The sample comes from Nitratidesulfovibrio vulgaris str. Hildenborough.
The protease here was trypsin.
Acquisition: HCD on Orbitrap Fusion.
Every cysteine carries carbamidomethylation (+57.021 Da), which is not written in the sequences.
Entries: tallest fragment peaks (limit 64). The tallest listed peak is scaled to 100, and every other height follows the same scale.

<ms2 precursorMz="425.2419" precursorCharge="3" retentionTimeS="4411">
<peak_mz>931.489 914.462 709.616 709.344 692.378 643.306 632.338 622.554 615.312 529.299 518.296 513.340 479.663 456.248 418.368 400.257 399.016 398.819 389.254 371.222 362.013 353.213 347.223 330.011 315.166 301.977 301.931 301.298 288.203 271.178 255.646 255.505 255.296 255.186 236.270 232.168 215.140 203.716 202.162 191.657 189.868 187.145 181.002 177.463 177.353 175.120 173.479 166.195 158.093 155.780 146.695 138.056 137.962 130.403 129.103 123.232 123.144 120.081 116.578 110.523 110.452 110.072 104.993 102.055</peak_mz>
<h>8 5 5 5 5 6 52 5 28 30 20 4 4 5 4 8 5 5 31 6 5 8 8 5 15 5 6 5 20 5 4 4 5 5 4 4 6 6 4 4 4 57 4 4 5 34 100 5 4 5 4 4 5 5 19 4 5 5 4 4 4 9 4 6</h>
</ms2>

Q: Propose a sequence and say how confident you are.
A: {"TLKDAINETLR": 0.99}

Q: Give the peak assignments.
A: 102.055 -> Imm-E, 158.093 -> y1-NH3, 175.120 -> y1, 187.145 -> a2, 215.140 -> b2, 271.178 -> y2-NH3, 288.203 -> y2, 315.166 -> KDA internal, 389.254 -> y3, 518.296 -> y4, 529.299 -> b5, 615.312 -> y5-NH3, 632.338 -> y5, 914.462 -> y8-NH3, 931.489 -> y8

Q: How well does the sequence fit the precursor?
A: The mass error is +0.1 ppm, as the calculated m/z is 425.2419.

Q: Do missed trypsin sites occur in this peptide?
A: Missed cleavage count: 1; located after K3.

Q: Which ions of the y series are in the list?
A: y1, y2, y3, y4, y5 and y8.

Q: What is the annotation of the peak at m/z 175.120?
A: That peak, m/z 175.120, is y1: the last residue (R), charge 1+.